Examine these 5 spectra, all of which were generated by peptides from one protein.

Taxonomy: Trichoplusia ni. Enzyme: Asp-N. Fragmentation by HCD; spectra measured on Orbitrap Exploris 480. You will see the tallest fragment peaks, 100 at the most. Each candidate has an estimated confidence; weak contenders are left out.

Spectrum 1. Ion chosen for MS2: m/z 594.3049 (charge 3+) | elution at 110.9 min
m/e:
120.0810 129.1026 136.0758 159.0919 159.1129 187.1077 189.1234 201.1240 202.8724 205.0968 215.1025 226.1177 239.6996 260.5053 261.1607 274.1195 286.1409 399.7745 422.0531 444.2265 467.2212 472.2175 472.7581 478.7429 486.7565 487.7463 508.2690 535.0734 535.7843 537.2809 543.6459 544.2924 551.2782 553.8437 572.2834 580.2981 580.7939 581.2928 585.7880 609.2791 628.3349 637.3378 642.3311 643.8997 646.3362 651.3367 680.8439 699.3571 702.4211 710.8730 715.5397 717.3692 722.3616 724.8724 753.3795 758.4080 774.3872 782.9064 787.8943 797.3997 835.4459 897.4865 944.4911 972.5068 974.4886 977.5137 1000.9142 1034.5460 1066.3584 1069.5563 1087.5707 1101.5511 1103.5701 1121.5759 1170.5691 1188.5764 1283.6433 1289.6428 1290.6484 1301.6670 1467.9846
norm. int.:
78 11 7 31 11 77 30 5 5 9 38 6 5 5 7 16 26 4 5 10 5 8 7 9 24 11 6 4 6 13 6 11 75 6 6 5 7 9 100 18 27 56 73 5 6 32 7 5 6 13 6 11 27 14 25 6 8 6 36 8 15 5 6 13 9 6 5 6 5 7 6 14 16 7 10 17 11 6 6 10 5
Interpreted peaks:
189.1234,y2+ +VA
215.1025,b2+ +DV
286.1409,b3+ +A
472.2175,b4+ +W
609.2791,b5+ +H
722.3616,b6+ +L
835.4459,b7+ +L
972.5068,b8+ +H
486.7565,b8++
1101.5511,b9+ +E
551.2782,b9++
1188.5764,b10+ +S
1301.6670,b11+ +L
651.3367,b11++
724.8724,b12++ +F
753.3795,b13++ +G
1170.5691,b10-H2O+
585.7880,b10-H2O++
1283.6433,b11-H2O+
642.3311,b11-H2O++
787.8943,b14-H2O++
187.1077,a2+
444.2265,a4+
201.1240,internal SL
205.0968,internal FG
261.1607,internal LF
508.2690,internal AWHL
120.0810,immonium F
159.0919,immonium W
Call: DVAWHLLHESLFGSVA
Posterior probability: 99%

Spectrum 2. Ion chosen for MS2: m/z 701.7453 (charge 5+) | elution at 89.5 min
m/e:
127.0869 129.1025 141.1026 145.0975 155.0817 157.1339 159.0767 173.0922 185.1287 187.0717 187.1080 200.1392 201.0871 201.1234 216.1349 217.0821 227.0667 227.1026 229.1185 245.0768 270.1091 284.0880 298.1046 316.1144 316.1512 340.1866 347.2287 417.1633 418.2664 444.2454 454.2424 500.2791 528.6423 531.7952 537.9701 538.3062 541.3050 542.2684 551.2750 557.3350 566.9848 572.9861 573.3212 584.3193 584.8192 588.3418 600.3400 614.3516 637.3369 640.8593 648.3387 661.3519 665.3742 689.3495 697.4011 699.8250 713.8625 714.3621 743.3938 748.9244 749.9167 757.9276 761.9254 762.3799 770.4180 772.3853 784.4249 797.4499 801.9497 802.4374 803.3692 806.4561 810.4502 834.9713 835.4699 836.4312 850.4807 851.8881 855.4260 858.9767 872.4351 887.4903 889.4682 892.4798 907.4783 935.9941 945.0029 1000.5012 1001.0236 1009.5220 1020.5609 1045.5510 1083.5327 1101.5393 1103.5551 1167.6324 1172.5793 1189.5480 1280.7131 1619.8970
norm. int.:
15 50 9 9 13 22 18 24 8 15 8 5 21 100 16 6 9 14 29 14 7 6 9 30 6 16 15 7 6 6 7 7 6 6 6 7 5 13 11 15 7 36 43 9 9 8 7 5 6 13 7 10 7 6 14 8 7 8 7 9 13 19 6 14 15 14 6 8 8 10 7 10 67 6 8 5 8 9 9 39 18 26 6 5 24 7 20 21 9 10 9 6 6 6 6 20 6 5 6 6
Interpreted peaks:
347.2287,y3+ +KIS
418.2664,y4+ +A
770.4180,y8+
907.4783,y9+ +H
454.2424,y9++
1020.5609,y10+ +I
1167.6324,y11+ +F
584.3193,y11++
1280.7131,y12+ +L
640.8593,y12++
697.4011,y13++ +L
761.9254,y14++ +E
1619.8970,y15+ +P
810.4502,y15++
858.9767,y16++ +P
572.9861,y16+++
887.4903,y17++ +G
945.0029,y18++ +D
1009.5220,y19++ +E
229.1185,b2+ +DL
316.1512,b3+ +S
444.2454,b4+ +K
557.3350,b5+ +I
614.3516,b6+ +G
743.3938,b7+ +E
872.4351,b8+ +E
1000.5012,b9+ +Q
1101.5393,b10+ +T
551.2750,b10++
1172.5793,b11+ +A
889.4682,y9-H2O+
935.9941,y18-H2O++
1083.5327,b10-H2O+
542.2684,b10-H2O++
699.8250,b13-H2O++
201.1234,a2+
127.0869,internal GP-CO
145.0975,internal TA-CO
155.0817,internal GP
159.0767,internal GE-CO
173.0922,internal TA
187.0717,internal GE
200.1392,internal AK
201.0871,internal AE
216.1349,internal SK
217.0821,internal ED-CO
227.0667,internal ED-H2O
227.1026,internal PE
245.0768,internal ED
270.1091,internal DGP
298.1046,internal GEE-H2O
316.1144,internal GEE
340.1866,internal PEL
417.1633,internal TAED
600.3400,internal PELLF
573.3212,y16+++ isotope
584.8192,y11++ isotope
Call: DLSKIGEEQTAEDAEDGPPELLFIHGGHTAKIS
Posterior probability: 99%

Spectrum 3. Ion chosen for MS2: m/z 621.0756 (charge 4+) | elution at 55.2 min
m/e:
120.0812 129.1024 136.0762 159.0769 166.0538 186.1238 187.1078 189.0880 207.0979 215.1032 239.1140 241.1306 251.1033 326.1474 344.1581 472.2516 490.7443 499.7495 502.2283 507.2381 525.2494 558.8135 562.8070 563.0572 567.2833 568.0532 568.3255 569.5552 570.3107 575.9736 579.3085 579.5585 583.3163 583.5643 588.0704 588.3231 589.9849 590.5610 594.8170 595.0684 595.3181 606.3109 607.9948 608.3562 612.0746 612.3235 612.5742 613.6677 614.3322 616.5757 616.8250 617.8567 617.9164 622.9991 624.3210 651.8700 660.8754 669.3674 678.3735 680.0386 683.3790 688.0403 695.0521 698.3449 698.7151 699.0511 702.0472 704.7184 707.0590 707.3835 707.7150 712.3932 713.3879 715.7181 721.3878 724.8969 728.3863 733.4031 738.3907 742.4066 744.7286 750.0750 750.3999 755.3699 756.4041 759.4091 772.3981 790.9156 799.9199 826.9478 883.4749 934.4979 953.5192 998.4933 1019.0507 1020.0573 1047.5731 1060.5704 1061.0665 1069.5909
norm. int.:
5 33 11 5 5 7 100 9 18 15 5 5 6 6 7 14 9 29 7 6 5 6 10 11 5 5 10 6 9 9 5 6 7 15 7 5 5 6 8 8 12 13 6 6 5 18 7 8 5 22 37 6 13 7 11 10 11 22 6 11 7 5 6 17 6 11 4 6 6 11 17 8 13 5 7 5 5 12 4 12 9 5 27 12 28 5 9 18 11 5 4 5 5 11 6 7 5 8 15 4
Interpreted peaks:
207.0979,y2+ +TS
344.1581,y3+ +H
502.2283,y5+ +GT
660.8754,y12++
742.4066,y13++ +Y
799.9199,y14++ +D
595.3181,y16+++ +GK
756.4041,y20+++
215.1032,b2+ +DV
472.2516,b4+ +TR
698.3449,b6+ +PE
755.3699,b7+ +G
883.4749,b8+ +K
998.4933,b9+ +D
499.7495,b9++
622.9991,b16+++
1019.0507,b18++ +LG
713.3879,b19+++ +T
189.0880,y2-H2O+
326.1474,y3-H2O+
558.8135,y10-H2O++
608.3562,y11-H2O++
651.8700,y12-H2O++
733.4031,y13-H2O++
790.9156,y14-H2O++
490.7443,b9-H2O++
1060.5704,b19-H2O++
1061.0665,b19-NH3++
187.1078,a2+
616.5757,precursor-H2O++++
616.8250,precursor-NH3++++
159.0769,internal GT
186.1238,internal GK
239.1140,internal TH
251.1033,internal YS
136.0762,immonium Y
Call: DVTRPEGKDYSVHRLILGTHTS
Posterior probability: 99%

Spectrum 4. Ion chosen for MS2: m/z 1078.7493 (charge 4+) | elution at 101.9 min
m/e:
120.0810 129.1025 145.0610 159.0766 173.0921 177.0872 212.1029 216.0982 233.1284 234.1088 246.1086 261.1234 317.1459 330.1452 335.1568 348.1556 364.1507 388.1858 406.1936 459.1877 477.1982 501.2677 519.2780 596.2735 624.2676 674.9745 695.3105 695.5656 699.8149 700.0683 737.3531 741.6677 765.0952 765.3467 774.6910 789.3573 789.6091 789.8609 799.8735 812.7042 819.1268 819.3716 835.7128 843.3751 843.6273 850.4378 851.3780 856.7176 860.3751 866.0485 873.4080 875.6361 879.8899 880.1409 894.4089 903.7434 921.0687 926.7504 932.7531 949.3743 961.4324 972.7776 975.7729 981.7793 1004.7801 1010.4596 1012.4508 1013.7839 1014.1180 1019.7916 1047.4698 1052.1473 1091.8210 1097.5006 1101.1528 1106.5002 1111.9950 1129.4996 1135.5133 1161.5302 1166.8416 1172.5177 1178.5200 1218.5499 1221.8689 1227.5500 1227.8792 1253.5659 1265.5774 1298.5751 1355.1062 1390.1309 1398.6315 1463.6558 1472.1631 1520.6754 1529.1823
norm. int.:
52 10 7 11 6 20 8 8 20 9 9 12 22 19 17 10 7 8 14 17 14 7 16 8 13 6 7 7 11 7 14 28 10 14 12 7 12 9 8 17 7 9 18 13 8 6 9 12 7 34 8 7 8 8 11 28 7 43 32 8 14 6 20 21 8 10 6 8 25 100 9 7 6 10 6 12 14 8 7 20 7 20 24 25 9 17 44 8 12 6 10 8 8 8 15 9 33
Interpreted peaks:
177.0872,y2+ +SA
234.1088,y3+ +G
335.1568,y4+ +T
406.1936,y5+ +A
519.2780,y6+ +L
949.3743,b8+
1398.6315,b12+
699.8149,b12++
799.8735,b14++ +TV
961.4324,b17++ +DAH
674.9745,b18+++ +T
1047.4698,b19++ +A
1111.9950,b20++ +E
741.6677,b20+++
1161.5302,b21++ +V
774.6910,b21+++
1218.5499,b22++ +N
812.7042,b22+++
1298.5751,b23++ +C[Carbamidomethyl]
866.0485,b23+++
1355.1062,b24++ +L
903.7434,b24+++
932.7531,b25+++ +S
1472.1631,b26++ +F
981.7793,b26+++
1529.1823,b27++ +N
1019.7916,b27+++
1052.1473,b28+++ +P
1106.5002,b29+++ +Y
1135.5133,b30+++ +S
1178.5200,b31+++ +E
1227.5500,b32+++ +F
159.0766,y2-H2O+
216.0982,y3-H2O+
317.1459,y4-H2O+
388.1858,y5-H2O+
501.2677,y6-H2O+
1463.6558,b26-NH3++
1520.6754,b27-NH3++
145.0610,internal GS
173.0921,internal TA
212.1029,internal NP
233.1284,internal PY-CO
246.1086,internal TGS
261.1234,internal PY
330.1452,internal PYS-H2O
348.1556,internal PYS
364.1507,internal SEF
477.1982,internal PYSE
624.2676,internal PYSEF
737.3531,internal PYSEFI
120.0810,immonium F
1227.8792,b32+++ isotope
Call: DTRC[Carbamidomethyl]NNTSKPSHTVDAHTAEVNC[Carbamidomethyl]LSFNPYSEFILATGSA
Posterior probability: 99%

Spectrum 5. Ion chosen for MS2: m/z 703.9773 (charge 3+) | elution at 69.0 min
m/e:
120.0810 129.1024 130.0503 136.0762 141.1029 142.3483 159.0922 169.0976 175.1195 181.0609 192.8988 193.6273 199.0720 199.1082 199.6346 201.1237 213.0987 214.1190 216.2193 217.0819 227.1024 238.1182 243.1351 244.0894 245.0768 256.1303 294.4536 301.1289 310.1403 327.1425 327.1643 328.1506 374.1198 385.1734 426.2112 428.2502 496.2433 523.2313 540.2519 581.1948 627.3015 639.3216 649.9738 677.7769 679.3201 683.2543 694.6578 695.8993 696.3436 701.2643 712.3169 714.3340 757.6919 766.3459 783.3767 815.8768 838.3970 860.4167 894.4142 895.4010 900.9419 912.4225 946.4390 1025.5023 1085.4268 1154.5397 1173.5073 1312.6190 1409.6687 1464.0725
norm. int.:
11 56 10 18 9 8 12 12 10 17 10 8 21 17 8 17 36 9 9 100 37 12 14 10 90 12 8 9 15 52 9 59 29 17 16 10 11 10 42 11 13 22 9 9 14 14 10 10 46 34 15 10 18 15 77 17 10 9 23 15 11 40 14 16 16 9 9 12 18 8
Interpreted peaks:
213.0987,y2+ +HG
327.1425,y3+ +N
426.2112,y4+ +V
540.2519,y5+ +N
639.3216,y6+ +V
696.3436,y7+ +G
783.3767,y8+ +S
912.4225,y9+ +E
1025.5023,y10+ +L
1154.5397,y11+ +E
1312.6190,y13+ +AS
1409.6687,y14+ +P
245.0768,b2+ +DE
374.1198,b3+ +E
701.2643,b6+ +PET
1085.4268,b10+
523.2313,y5-NH3+
679.3201,y7-NH3+
766.3459,y8-NH3+
894.4142,y9-H2O+
895.4010,y9-NH3+
683.2543,b6-H2O+
217.0819,a2+
141.1029,internal PA-CO
169.0976,internal PA
199.1082,internal TP
214.1190,internal VN
227.1024,internal EP
238.1182,internal PAS-H2O
243.1351,internal EL
256.1303,internal PAS
310.1403,internal PET-H2O
328.1506,internal PET
385.1734,internal PASE
496.2433,internal PETPA
627.3015,internal PASELE
Call: DEEPETPASELESGVNVNHG
Posterior probability: 99%

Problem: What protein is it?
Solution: Probable histone-binding protein Caf1 (LOC113509042, A0A7E5X604).

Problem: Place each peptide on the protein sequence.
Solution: DVTRPEGKDYSVHRLILGTHTS (54-75), DVAWHLLHESLFGSVA (234-249), DTRCNNTSKPSHTVDAHTAEVNCLSFNPYSEFILATGSA (258-296), DLSKIGEEQTAEDAEDGPPELLFIHGGHTAKIS (348-380), DEEPETPASELESGVNVNHG (413-432).

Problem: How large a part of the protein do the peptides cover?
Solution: Covered: 130 of 432 residues = 30%.